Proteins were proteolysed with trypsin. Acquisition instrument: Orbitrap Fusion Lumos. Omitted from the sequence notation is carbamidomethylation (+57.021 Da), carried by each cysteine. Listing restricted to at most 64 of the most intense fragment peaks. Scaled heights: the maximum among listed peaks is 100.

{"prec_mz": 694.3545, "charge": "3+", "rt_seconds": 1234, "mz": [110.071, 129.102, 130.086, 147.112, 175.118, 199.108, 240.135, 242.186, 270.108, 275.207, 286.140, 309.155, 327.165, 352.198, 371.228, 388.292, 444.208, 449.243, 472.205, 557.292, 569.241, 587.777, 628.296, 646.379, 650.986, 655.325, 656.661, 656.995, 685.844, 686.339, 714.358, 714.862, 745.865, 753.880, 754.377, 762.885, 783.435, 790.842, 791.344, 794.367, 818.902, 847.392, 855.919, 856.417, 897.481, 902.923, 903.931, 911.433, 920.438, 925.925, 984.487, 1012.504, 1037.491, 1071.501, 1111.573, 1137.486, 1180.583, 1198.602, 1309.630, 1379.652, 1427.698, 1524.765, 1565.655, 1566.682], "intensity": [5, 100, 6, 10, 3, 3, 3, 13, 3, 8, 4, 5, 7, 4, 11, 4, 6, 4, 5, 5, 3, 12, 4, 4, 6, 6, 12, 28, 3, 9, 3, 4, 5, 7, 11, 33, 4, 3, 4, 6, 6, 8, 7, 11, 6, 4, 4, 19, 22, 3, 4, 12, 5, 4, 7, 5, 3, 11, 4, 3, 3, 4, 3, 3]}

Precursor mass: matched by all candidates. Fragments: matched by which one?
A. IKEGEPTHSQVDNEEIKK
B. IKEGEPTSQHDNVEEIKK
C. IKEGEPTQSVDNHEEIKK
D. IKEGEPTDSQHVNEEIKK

Option C. Ion types: b and y; matched: 16 for A, 17 for B, 22 for C and 16 for D.

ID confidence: 0.99
Peaks accounted for:
110.071 → imm. H
129.102 → y1-H2O+
130.086 → y1-NH3+
147.112 → y1+
199.108 → internal-PT
242.186 → b2+
275.207 → y2+
309.155 → internal-PTQ-H2O
327.165 → internal-PTQ
371.228 → b3+
388.292 → y3+
444.208 → internal-KEGE
449.243 → y7++
557.292 → b5+
628.296 → internal-PTQSVD
646.379 → y5+
655.325 → y11-NH3++
656.661 → y17+++
656.995 → y17+++ isotope
714.358 → y12++
714.862 → y12++ isotope
753.880 → y13-H2O++
754.377 → y13-NH3++
762.885 → y13++
783.435 → y6+
847.392 → b15++
855.919 → y15++
856.417 → y15++ isotope
897.481 → y7+
903.931 → b16++
911.433 → y16-H2O++
920.438 → y16++
984.487 → y17++
1012.504 → y8+
1111.573 → y9+
1180.583 → y10-H2O+
1198.602 → y10+
1309.630 → y11-NH3+
1427.698 → y12+
1524.765 → y13+